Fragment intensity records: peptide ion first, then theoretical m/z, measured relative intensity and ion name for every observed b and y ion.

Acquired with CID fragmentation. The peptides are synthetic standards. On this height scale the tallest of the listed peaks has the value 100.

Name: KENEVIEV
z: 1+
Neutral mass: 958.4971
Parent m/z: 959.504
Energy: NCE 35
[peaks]
Mz:372.1878 | height:2 | assignment:b_3;
Mz:501.2303 | height:9 | assignment:b_4;
Mz:600.2988 | height:44 | assignment:b_5;
Mz:702.3668 | height:2 | assignment:y_6;
Mz:713.3828 | height:100 | assignment:b_6;
Mz:831.4094 | height:1 | assignment:y_7;
Mz:842.4254 | height:91 | assignment:b_7
$$$$

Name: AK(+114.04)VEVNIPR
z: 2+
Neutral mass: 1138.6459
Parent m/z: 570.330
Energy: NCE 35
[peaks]
Mz:175.1190 | height:5 | assignment:y_1;
Mz:272.1717 | height:50 | assignment:y_2;
Mz:299.6872 | height:1 | assignment:y_5++;
Mz:314.1823 | height:26 | assignment:b_2;
Mz:385.2558 | height:12 | assignment:y_3;
Mz:413.2507 | height:30 | assignment:b_3;
Mz:413.7427 | height:6 | assignment:y_7++;
Mz:434.7480 | height:1 | assignment:b_7++;
Mz:483.2744 | height:2 | assignment:b_8++;
Mz:499.2987 | height:23 | assignment:y_4;
Mz:534.8116 | height:18 | assignment:y_8++;
Mz:542.2933 | height:21 | assignment:b_4;
Mz:598.3671 | height:22 | assignment:y_5;
Mz:641.3617 | height:13 | assignment:b_5;
Mz:727.4097 | height:53 | assignment:y_6;
Mz:755.4046 | height:5 | assignment:b_6;
Mz:826.4781 | height:100 | assignment:y_7;
Mz:868.4887 | height:38 | assignment:b_7;
Mz:965.5414 | height:2 | assignment:b_8
$$$$

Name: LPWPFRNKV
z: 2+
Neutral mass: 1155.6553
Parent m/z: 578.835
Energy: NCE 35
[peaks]
Mz:211.1441 | height:8 | assignment:b_2;
Mz:246.1812 | height:5 | assignment:y_2;
Mz:360.2242 | height:1 | assignment:y_3;
Mz:380.7269 | height:7 | assignment:y_6++;
Mz:397.2234 | height:30 | assignment:b_3;
Mz:399.2265 | height:3 | assignment:b_6++;
Mz:456.2480 | height:3 | assignment:b_7++;
Mz:473.7665 | height:70 | assignment:y_7++;
Mz:494.2762 | height:3 | assignment:b_4;
Mz:516.3253 | height:6 | assignment:y_4;
Mz:520.2954 | height:67 | assignment:b_8++;
Mz:522.2929 | height:83 | assignment:y_8++;
Mz:663.3937 | height:6 | assignment:y_5;
Mz:760.4464 | height:100 | assignment:y_6;
Mz:797.4457 | height:7 | assignment:b_6;
Mz:911.4886 | height:13 | assignment:b_7;
Mz:946.5258 | height:26 | assignment:y_7;
Mz:1039.5836 | height:1 | assignment:b_8;
Mz:1043.5785 | height:2 | assignment:y_8
$$$$

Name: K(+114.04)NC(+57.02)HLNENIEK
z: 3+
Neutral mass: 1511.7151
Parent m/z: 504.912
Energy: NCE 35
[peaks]
Mz:147.1128 | height:1 | assignment:y_1;
Mz:276.1554 | height:2 | assignment:y_2;
Mz:327.6425 | height:9 | assignment:b_4++;
Mz:357.1881 | height:5 | assignment:b_2;
Mz:384.1845 | height:13 | assignment:b_5++;
Mz:389.2395 | height:1 | assignment:y_3;
Mz:430.2296 | height:15 | assignment:y_7++;
Mz:441.2060 | height:9 | assignment:b_6++;
Mz:498.7591 | height:100 | assignment:y_8++;
Mz:517.2188 | height:3 | assignment:b_3;
Mz:562.7487 | height:7 | assignment:b_8++;
Mz:578.7744 | height:20 | assignment:y_9++;
Mz:619.2908 | height:15 | assignment:b_9++;
Mz:632.3250 | height:9 | assignment:y_5;
Mz:635.7959 | height:22 | assignment:y_10++;
Mz:654.2776 | height:13 | assignment:b_4;
Mz:683.8121 | height:23 | assignment:b_10++;
Mz:746.3679 | height:22 | assignment:y_6;
Mz:859.4520 | height:6 | assignment:y_7;
Mz:1010.4473 | height:3 | assignment:b_7;
Mz:1124.4901 | height:1 | assignment:b_8
$$$$